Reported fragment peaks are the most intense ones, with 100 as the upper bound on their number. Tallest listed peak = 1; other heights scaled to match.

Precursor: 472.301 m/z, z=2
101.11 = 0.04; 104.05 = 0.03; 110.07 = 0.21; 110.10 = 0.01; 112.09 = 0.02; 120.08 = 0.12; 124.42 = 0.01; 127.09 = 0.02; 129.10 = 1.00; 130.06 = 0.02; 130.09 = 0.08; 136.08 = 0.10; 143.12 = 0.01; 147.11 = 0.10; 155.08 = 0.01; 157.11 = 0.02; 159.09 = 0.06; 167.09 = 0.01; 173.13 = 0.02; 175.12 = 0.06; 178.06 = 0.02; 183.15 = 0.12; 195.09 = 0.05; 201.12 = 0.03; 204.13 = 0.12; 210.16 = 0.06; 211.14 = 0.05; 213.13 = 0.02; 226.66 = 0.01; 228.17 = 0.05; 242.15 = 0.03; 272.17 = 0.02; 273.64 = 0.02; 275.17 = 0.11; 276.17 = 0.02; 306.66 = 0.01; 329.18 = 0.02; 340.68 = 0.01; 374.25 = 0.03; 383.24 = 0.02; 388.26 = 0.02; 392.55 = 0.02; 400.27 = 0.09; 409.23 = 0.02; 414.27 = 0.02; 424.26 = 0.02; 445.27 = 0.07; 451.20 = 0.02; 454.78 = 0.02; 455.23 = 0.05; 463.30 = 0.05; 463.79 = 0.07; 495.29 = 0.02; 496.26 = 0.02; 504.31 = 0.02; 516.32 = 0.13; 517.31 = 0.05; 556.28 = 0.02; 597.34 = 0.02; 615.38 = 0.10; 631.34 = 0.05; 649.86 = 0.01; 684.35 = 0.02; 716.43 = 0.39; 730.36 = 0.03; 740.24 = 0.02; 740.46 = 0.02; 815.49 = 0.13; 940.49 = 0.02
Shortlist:
1. KVTVAGLAGK [99%]
Monoisotopic mass: 942.5862 Da
Explained intensity: 61%
Source protein: Parkinson disease protein 7 (PARK7, Q99497)
Position in protein: 32-41
Taxon: Homo sapiens
Neutral mass: 942.587 Da
Residues the ladder does not order: none
Ion assignments:
| m/z | ion |
|---|---|
| 101.11 | a1 |
| 129.10 | y1-H2O |
| 130.09 | y1-NH3 |
| 147.11 | y1 |
| 204.13 | y2 |
| 210.16 | b2-H2O |
| 211.14 | b2-NH3 |
| 228.17 | b2 |
| 242.15 | internal-AGL |
| 275.17 | y3 |
| 329.18 | internal-TVAG |
| 388.26 | y4 |
| 445.27 | y5 |
| 463.30 | p-H2O++ |
| 463.79 | p-NH3++ |
| 516.32 | y6 |
| 615.38 | y7 |
| 716.43 | y8 |
| 740.46 | b8 |
| 815.49 | y9 |

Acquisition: Material from Homo sapiens was analysed. Sample conditions: material: cells; extract: HLA class I bound peptides (immunoprecipitation); fraction: SCX fraction 3. Ion dissociation was performed by HCD.